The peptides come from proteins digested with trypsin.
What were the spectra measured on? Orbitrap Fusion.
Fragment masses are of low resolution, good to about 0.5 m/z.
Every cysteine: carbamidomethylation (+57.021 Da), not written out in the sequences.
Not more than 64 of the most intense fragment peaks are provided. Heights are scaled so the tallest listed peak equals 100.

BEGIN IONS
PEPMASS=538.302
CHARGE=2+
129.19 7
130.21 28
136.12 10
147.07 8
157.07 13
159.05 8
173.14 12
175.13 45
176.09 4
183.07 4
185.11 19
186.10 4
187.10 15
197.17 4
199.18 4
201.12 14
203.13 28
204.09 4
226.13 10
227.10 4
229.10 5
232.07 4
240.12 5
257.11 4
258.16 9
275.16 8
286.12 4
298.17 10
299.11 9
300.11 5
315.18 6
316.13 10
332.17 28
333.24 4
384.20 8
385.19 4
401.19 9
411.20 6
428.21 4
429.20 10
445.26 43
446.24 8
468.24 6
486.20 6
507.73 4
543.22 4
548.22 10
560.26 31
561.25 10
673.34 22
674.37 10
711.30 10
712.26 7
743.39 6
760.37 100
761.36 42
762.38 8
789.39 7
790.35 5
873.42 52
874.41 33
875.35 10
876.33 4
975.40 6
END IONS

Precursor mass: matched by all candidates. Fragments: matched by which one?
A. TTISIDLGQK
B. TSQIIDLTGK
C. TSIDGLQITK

TTISIDLGQK, option A. Totals of matched b and y ions: 10 for A, 3 for B and 1 for C.

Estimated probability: 0.99
Fragment ions: y1 = 147.07 | y2 = 275.16 | y3 = 332.17 | y4 = 445.26 | y5 = 560.26 | y6 = 673.34 | y7 = 760.37 | y8 = 873.42 | b2 = 203.13 | b3 = 316.13 | y2-18 = 257.11 | y2-17 = 258.16 | y3-17 = 315.18 | y5-17 = 543.22 | y7-17 = 743.39 | b2-18 = 185.11 | b3-18 = 298.17 | a2 = 175.13 | y4 iso1 = 446.24 | y5 iso1 = 561.25 | y6 iso1 = 674.37 | y7 iso1 = 761.36 | y8 iso1 = 874.41